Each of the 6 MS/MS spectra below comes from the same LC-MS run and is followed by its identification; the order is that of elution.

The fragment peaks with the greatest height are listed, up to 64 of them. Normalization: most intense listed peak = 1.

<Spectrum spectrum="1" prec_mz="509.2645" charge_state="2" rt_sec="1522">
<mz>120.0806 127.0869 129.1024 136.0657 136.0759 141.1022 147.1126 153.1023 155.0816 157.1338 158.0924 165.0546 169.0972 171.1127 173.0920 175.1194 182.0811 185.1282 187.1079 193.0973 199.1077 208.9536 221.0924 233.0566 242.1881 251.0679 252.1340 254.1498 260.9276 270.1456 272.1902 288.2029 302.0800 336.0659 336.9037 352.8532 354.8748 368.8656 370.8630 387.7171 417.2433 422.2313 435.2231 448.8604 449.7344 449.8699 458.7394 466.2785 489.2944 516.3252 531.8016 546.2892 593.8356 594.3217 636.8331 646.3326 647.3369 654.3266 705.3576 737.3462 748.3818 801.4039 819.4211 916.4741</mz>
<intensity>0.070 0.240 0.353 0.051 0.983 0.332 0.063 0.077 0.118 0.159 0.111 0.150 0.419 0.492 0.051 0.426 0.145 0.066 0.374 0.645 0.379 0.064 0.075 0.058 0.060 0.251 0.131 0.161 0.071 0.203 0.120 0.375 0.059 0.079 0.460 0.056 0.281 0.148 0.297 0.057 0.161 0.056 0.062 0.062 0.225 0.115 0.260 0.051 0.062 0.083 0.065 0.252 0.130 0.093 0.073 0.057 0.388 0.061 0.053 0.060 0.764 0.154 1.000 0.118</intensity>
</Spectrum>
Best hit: TPATTEELR, very strong
Protein match: SusC/RagA family TonB-linked outer membrane protein (GCM10007049_12380, A0A918PSJ4); Protein's organism: Echinicola pacifica; Observed mass: 1016.514 Da
Peak annotations: y1 at 175.1194, y2 at 288.2029, y3 at 417.2433, y4 at 546.2892, y5 at 647.3369, y6 at 748.3818, y7 at 819.4211, y8 at 916.4741, y8 2+ at 458.7394, b2 at 199.1077, b3 at 270.1456, y1-NH3 at 158.0924, y7-H2O at 801.4039, y8-H2O 2+ at 449.7344, b3-H2O at 252.1340, a2 at 171.1127, int(PA-CO) at 141.1022, int(AT-H2O) at 155.0816, int(PA) at 169.0972, int(AT) at 173.0920

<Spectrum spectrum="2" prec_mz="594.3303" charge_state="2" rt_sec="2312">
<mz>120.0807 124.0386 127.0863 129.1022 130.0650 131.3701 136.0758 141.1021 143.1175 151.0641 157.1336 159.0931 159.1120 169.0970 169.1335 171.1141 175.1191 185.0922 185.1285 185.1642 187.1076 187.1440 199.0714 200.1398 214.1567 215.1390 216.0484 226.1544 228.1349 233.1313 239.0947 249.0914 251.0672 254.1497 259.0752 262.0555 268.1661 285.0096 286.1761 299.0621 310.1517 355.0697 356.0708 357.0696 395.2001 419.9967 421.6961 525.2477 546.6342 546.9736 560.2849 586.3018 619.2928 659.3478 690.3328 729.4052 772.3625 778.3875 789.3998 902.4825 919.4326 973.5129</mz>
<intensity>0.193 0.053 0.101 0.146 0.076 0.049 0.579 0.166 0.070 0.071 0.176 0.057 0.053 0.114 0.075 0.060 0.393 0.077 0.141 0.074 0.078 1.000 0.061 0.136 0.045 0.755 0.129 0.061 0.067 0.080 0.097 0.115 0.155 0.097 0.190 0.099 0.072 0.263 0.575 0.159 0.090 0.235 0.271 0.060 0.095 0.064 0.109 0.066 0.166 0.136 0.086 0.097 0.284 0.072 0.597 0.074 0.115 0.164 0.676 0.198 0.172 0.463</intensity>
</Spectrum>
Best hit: TLAIVAGSHYR, very strong
Protein match: NADH-dependent alcohol dehydrogenase (GCM10007049_10510, A0A918ULU1); Protein's organism: Echinicola pacifica; Observed mass: 1186.646 Da
Peak annotations: y1 at 175.1191, y5 at 619.2928, y5 2+ at 310.1517, y6 at 690.3328, y7 at 789.3998, y7 2+ at 395.2001, y8 at 902.4825, y9 at 973.5129, b2 at 215.1390, b3 at 286.1761, b3-H2O at 268.1661, a2 at 187.1440, int(VA-CO) at 143.1175, int(LA-CO) at 157.1336, int(VA) at 171.1141, int(LA) at 185.1285, int(VAG) at 228.1349, imm(Y) at 136.0758

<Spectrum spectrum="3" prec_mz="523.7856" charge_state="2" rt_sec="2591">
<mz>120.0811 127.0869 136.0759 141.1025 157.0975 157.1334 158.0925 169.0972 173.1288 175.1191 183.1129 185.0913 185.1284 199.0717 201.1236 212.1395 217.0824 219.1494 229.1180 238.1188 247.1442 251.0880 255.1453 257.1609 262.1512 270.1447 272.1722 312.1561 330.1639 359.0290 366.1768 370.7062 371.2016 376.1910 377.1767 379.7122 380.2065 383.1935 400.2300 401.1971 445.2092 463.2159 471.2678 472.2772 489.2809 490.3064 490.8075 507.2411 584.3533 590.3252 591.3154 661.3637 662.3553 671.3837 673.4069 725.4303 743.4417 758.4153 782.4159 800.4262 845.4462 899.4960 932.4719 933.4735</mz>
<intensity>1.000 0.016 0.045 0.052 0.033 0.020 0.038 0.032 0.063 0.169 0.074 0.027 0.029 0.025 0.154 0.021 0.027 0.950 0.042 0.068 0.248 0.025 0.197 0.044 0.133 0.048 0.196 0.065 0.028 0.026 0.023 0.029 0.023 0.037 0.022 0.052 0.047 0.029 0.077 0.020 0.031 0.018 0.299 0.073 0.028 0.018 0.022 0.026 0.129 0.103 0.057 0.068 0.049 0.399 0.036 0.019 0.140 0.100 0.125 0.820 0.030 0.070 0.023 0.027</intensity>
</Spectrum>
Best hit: FVESIAQPR, very strong
Protein match: 6-phosphogluconate dehydrogenase, decarboxylating (GCM10007049_39360, A0A918QD85); Protein's organism: Echinicola pacifica; Observed mass: 1045.557 Da
Peak annotations: y1 at 175.1191, y2 at 272.1722, y3 at 400.2300, y4 at 471.2678, y5 at 584.3533, y6 at 671.3837, y7 at 800.4262, y8 at 899.4960, b2 at 247.1442, b3 at 376.1910, b4 at 463.2159, y1-NH3 at 158.0925, y2-NH3 at 255.1453, y7-H2O at 782.4159, b4-H2O at 445.2092, a2 at 219.1494, int(IA-CO) at 157.1334, int(IA) at 185.1284, int(ES-H2O) at 199.0717, int(ES) at 217.0824, int(VE) at 229.1180, int(ESI-H2O) at 312.1561, int(ESI) at 330.1639, imm(F) at 120.0811
Apparently also in the isolation window: LSSPATLNSR (2+, m/z 523.29): b2 at 201.1236, y2 at 262.1512, y4 at 489.2809, y5 at 590.3252, y6 at 661.3637, y7 at 758.4153, y8 at 845.4462

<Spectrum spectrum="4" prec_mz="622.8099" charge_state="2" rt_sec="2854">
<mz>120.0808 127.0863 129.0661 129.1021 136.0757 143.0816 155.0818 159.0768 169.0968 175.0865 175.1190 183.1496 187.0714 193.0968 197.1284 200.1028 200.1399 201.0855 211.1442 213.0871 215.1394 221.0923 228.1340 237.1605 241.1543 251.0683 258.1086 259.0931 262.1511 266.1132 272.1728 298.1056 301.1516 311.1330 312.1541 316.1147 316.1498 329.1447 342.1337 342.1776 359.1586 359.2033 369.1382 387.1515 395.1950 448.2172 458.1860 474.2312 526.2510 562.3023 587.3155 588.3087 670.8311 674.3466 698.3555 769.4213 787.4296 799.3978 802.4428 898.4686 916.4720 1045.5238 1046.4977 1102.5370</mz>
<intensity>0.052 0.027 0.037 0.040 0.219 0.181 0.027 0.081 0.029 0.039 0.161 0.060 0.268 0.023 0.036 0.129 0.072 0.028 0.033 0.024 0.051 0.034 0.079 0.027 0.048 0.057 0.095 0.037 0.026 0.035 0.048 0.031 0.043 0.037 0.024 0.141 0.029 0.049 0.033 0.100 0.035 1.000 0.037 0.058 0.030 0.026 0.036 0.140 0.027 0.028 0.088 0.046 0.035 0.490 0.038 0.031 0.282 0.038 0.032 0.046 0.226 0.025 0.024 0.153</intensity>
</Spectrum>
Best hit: AAGEELSLDPSR, very strong
Protein match: Oxidoreductase (GCM10007049_23210, A0A918Q1T4); Protein's organism: Echinicola pacifica; Observed mass: 1243.605 Da
Peak annotations: y1 at 175.1190, y2 at 262.1511, y3 at 359.2033, y4 at 474.2312, y5 at 587.3155, y6 at 674.3466, y7 at 787.4296, y8 at 916.4720, y9 at 1045.5238, y10 at 1102.5370, b2 at 143.0816, b3 at 200.1028, b4 at 329.1447, b5 at 458.1860, y3-NH3 at 342.1776, y7-H2O at 769.4213, y8-H2O at 898.4686, b4-H2O at 311.1330, a4 at 301.1516, int(AG) at 129.0661, int(GE-CO) at 159.0768, int(GE) at 187.0714, int(DP) at 213.0871, int(AGE) at 258.1086, int(EE) at 259.0931, int(GEE-H2O) at 298.1056, int(GEE) at 316.1147, int(SLD) at 316.1498, int(AGEE) at 387.1515

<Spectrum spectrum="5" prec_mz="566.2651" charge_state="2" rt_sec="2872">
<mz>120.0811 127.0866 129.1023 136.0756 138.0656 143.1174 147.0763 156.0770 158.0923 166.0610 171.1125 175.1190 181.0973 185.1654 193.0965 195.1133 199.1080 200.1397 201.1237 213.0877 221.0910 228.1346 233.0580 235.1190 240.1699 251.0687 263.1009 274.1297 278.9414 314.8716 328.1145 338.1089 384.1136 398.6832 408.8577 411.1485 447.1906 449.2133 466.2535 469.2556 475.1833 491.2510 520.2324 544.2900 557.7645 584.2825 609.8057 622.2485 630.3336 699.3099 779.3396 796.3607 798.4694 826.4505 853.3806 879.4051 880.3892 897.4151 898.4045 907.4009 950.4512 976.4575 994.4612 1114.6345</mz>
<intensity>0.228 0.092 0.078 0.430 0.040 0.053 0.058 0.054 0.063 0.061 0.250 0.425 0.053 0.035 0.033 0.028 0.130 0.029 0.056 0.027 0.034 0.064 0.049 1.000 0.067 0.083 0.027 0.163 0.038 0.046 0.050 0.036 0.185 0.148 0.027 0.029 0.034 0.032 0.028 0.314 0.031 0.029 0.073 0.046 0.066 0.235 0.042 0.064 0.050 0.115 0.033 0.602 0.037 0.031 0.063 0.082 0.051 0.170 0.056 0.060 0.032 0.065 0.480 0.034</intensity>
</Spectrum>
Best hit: HPTPDDFFR, very strong
Protein match: Aminopeptidase (pepN, A0A918UL91); Protein's organism: Echinicola pacifica; Observed mass: 1130.516 Da
Peak annotations: y1 at 175.1190, y3 at 469.2556, y4 at 584.2825, y5 at 699.3099, y6 at 796.3607, y6 2+ at 398.6832, y7 at 897.4151, y7 2+ at 449.2133, y8 at 994.4612, b2 at 235.1190, y1-NH3 at 158.0923, y6-NH3 at 779.3396, y7-H2O at 879.4051, y7-NH3 at 880.3892, y8-H2O at 976.4575, int(PT-CO) at 171.1125, int(PT-H2O) at 181.0973, int(PT) at 199.1080, int(PD) at 213.0877, int(DF) at 263.1009, int(PDD) at 328.1145, int(PDDF) at 475.1833, int(PDDFF) at 622.2485, imm(F) at 120.0811

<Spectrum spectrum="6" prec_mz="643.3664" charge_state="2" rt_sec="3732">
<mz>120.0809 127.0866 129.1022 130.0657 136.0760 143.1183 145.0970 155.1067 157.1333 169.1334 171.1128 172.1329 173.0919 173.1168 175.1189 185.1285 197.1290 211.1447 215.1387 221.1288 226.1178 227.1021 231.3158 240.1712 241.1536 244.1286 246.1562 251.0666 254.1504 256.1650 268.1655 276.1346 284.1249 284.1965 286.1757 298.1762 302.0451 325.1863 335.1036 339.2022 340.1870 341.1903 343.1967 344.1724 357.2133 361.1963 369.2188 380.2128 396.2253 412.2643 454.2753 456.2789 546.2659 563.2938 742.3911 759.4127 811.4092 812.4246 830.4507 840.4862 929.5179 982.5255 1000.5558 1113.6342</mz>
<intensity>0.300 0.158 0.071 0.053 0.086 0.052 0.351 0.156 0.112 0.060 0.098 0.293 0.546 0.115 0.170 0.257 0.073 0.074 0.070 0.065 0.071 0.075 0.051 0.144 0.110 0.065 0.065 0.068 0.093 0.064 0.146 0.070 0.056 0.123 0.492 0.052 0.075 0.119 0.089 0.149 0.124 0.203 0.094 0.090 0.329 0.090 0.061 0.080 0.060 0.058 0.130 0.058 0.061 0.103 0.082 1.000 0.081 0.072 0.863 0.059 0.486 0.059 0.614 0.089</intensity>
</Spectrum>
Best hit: TAIAVAPVTTWR, very strong
Protein match: Peptidase S9 (pepX1, A0A918PU01); Protein's organism: Echinicola pacifica; Observed mass: 1284.718 Da
Peak annotations: y1 at 175.1189, y2 at 361.1963, y4 at 563.2938, y6 at 759.4127, y6 2+ at 380.2128, y7 at 830.4507, y8 at 929.5179, y9 at 1000.5558, y10 at 1113.6342, b2 at 173.0919, b3 at 286.1757, b4 at 357.2133, b5 at 456.2789, y2-NH3 at 344.1724, y4-NH3 at 546.2659, y6-NH3 at 742.3911, b3-H2O at 268.1655, b4-H2O at 339.2022, a2 at 145.0970, int(AV-CO) at 143.1183, int(AI-CO) at 157.1333, int(PV-CO) at 169.1334, int(AV) at 171.1128, int(AI) at 185.1285, int(PV) at 197.1290, int(AIA) at 256.1650, int(IAV) at 284.1965, int(PVT) at 298.1762

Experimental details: Proteins were proteolysed with trypsin.